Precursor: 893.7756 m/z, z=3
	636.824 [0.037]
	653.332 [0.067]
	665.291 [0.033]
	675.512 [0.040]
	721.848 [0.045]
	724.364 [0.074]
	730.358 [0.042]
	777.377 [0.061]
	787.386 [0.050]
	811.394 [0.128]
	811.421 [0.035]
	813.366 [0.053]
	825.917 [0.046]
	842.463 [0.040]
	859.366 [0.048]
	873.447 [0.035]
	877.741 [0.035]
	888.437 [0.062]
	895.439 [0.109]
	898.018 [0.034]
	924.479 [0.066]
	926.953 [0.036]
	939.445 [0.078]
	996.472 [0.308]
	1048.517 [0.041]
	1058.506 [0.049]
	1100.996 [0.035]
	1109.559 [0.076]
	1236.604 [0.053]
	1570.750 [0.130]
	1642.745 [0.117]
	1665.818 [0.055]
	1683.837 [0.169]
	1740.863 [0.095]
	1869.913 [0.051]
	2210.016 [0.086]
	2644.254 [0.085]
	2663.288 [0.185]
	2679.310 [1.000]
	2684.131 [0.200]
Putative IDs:
#1 LLKDPNNELSM[Oxidation]NGQLGQSASAGYQK | 0.90
Molecular formula: C112H183N33O41S; Calculated monoisotopic mass: 2678.2970 Da; Precursor mass error: +3.0 ppm; Intensity explained: 65%; Precursor neutral mass: 2678.305 Da
Peak annotations:
	636.824 [0.037] ?
	653.332 [0.067] y6
	665.291 [0.033] ?
	675.512 [0.040] ?
	721.848 [0.045] b13^2
	724.364 [0.074] y7
	730.358 [0.042] ?
	777.377 [0.061] ?
	787.386 [0.050] ?
	811.394 [0.128] y8
	811.421 [0.035] ?
	813.366 [0.053] y16-17^2
	825.917 [0.046] ?
	842.463 [0.040] ?
	859.366 [0.048] ?
	873.447 [0.035] ?
	877.741 [0.035] ?
	888.437 [0.062] ?
	895.439 [0.109] ?
	898.018 [0.034] ?
	924.479 [0.066] b8
	926.953 [0.036] ?
	939.445 [0.078] y9
	996.472 [0.308] y10
	1048.517 [0.041] b20-18^2
	1058.506 [0.049] ?
	1100.996 [0.035] ?
	1109.559 [0.076] y11
	1236.604 [0.053] ?
	1570.750 [0.130] b14
	1642.745 [0.117] y16
	1665.818 [0.055] b15-18
	1683.837 [0.169] b15
	1740.863 [0.095] b16
	1869.913 [0.051] ?
	2210.016 [0.086] y21
	2644.254 [0.085] ?
	2663.288 [0.185] ?
	2679.310 [1.000] parent
	2684.131 [0.200] ?

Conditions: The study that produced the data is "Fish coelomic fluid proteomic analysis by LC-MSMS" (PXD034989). Cleavage enzyme: trypsin. The data come from timsTOF Pro.